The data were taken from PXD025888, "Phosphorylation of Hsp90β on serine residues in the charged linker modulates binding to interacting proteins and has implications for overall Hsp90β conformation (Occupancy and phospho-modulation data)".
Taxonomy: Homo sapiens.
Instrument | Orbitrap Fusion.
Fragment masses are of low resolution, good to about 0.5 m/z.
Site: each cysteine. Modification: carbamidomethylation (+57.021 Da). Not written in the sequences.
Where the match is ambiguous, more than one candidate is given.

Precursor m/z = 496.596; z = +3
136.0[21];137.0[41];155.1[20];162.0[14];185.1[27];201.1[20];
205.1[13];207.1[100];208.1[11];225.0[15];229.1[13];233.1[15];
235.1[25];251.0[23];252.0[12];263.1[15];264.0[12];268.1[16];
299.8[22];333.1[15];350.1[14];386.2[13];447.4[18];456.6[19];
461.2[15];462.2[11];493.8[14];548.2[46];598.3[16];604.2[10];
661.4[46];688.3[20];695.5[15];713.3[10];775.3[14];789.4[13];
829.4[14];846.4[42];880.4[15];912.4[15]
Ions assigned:
| m/z | ion |
|---|---|
| 155.1 | y1 +K[+8.0142] |
| 268.1 | y2 +L |
| 688.3 | y6 |
| 775.3 | y7 +S |
| 912.4 | y8 +H |
| 456.6 | y8 2+ |
| 235.1 | b2 +SF |
| 350.1 | b3 +D |
| 713.3 | b6 +LIH |
| 137.0 | y1-H2O |
| 207.1 | a2 |
| 548.2 | a5 |
Candidate: SFDLIHSPHGELK[+8.0142], probability 99%
Molecular formula: C61[13C]6H102N16[15N]2O20
Protein: WD repeat-containing protein 3 (WDR3, Q9UNX4)
Location: 367-379